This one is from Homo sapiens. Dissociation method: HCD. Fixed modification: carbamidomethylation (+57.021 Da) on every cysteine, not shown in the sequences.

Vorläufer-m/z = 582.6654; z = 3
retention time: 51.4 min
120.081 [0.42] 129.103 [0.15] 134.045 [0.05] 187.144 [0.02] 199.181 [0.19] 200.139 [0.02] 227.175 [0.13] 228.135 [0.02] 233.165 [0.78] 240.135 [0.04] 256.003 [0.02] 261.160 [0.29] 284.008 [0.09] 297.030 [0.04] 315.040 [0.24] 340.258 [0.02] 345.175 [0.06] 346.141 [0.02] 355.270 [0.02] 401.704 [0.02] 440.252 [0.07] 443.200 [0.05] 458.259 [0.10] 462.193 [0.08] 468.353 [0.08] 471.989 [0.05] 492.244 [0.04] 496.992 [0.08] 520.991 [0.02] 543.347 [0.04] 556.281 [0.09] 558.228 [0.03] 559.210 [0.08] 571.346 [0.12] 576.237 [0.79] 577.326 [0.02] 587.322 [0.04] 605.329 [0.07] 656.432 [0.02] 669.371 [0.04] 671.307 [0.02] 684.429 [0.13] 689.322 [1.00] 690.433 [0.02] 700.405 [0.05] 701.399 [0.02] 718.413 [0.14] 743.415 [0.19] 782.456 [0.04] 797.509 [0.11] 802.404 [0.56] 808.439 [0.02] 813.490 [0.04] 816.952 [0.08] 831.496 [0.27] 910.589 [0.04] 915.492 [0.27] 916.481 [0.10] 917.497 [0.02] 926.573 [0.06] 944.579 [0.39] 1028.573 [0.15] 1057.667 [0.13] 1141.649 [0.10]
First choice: IFSEKLLLLLNRGDD
ID confidence: very high, 99%
Modified residues: none | Molecular formula: C79H132N20O24 | Calculated monoisotopic mass: 1744.9723 Da | Species: Homo sapiens | Observed mass: 1744.974 Da | Order not shown by the fragments: S3-K5, R12-D14
Peak identities: immonium F at 120.081 | y1 at 134.045 | int LL-CO at 199.181 | int LN-CO at 200.139 | int LL at 227.175 | int LN at 228.135 | a2 at 233.165 | b2 at 261.160 | int LLL at 340.258 | int SEK at 345.175 | int KLL at 355.270 | y7 2+ at 401.704 | int NRGD at 443.200 | int SEKL at 458.259 | y4 at 462.193 | int KLLL at 468.353 | int FSEK at 492.244 | y5-H2O at 558.228 | y5-NH3 at 559.210 | y5 at 576.237 | b5-H2O at 587.322 | b5 at 605.329 | y6-H2O at 671.307 | y6 at 689.322 | b6-H2O at 700.405 | b6 at 718.413 | y13 2+ at 743.415 | y7 at 802.404 | y14-NH3 2+ at 808.439 | b7-H2O at 813.490 | y14 2+ at 816.952 | b7 at 831.496 | y8 at 915.492 | b8-H2O at 926.573 | b8 at 944.579 | y9 at 1028.573 | b9 at 1057.667 | y10 at 1141.649